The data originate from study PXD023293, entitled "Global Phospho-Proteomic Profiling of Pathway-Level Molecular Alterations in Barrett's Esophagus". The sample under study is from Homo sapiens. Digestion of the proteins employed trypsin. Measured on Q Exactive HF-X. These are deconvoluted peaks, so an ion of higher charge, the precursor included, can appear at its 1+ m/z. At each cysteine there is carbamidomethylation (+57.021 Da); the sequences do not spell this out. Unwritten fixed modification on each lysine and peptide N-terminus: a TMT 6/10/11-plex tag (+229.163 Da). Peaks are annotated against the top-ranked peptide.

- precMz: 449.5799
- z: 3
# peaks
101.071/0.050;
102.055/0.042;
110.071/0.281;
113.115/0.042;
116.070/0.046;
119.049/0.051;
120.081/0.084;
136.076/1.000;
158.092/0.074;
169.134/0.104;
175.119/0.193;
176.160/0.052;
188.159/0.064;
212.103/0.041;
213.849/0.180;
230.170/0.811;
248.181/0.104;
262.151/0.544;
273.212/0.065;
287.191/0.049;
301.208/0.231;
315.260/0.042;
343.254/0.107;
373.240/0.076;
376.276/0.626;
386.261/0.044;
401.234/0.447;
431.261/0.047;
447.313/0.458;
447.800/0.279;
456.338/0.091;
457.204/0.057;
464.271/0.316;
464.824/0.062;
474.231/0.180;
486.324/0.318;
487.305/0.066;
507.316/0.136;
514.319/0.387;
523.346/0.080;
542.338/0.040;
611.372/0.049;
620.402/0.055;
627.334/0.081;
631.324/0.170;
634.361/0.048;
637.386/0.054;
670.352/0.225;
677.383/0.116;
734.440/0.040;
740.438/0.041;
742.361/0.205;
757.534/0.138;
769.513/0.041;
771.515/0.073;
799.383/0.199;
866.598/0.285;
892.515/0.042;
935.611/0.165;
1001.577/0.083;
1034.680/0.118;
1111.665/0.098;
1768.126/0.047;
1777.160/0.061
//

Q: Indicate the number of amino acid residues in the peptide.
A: 10 residues.

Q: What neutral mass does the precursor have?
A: 1345.718 Da, obtained as 3 × (m/z − 1.00728).

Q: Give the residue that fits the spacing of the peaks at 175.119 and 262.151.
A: Subtraction gives 87.032, which matches the residue mass of serine (S) (87.032).

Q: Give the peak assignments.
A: immonium Y at 136.08, y1-NH3 at 158.09, y1 at 175.12, whole tag at 230.17, y2 at 262.15, b1 at 287.19, a2 at 373.24, b2 at 401.23, y4-NH3 at 457.20, y4 at 474.23, a3 at 486.32, b3 at 514.32, y6 at 670.35, b4 at 677.38

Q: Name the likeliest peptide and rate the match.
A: GNIYPVPDSR
Confidence: near certain